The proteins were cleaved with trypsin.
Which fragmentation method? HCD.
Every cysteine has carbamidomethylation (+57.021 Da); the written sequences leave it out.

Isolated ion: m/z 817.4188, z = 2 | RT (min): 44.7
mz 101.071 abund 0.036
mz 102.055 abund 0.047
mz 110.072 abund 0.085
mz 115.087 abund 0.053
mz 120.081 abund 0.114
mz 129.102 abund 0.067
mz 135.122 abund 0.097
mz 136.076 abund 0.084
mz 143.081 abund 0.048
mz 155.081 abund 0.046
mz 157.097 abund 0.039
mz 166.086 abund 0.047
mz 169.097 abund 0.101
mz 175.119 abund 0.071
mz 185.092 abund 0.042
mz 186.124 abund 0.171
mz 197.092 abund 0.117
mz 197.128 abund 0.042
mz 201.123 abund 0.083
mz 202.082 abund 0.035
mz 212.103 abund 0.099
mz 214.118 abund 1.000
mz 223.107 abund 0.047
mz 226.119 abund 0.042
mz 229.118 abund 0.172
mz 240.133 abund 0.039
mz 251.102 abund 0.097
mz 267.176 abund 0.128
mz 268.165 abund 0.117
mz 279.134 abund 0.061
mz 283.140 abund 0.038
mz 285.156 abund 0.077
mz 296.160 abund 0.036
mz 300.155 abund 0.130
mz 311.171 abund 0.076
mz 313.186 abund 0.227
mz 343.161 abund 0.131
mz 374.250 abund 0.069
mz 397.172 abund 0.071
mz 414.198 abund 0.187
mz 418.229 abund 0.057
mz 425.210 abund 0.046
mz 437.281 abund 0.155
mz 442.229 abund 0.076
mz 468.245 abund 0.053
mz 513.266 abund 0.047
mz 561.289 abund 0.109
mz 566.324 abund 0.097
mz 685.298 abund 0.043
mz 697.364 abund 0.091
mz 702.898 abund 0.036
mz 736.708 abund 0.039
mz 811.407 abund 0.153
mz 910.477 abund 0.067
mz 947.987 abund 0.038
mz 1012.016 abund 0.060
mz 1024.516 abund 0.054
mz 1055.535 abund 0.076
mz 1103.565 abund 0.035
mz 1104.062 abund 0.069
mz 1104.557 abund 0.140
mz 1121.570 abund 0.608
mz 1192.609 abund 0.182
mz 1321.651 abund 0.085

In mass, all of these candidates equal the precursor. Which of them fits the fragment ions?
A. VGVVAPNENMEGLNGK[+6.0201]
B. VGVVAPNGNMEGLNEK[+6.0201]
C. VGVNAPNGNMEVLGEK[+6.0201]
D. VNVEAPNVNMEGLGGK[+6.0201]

Answer: D
The b and y ion matches total 2 for A, 2 for B, 1 for C and 15 for D.

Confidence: 99%
Fragment matches:
E immonium: 102.055
y1-H2O: 135.122
int(AP): 169.097
a2: 186.124
b2-NH3: 197.092
int(VE-CO): 201.123
int(PN): 212.103
b2: 214.118
int(VE): 229.118
y3: 267.176
int(APN): 283.140
int(GLGG): 285.156
b3-NH3: 296.160
int(VEA): 300.155
int(PNV): 311.171
b3: 313.186
int(NVE): 343.161
int(NVEA): 414.198
y5: 437.281
b4: 442.229
b5: 513.266
y11^2+: 561.289
y6: 566.324
int(PNVNME): 685.298
y7: 697.364
y8: 811.407
y9: 910.477
y10: 1024.516
y11-H2O: 1103.565
y11: 1121.570
y12: 1192.609
y13: 1321.651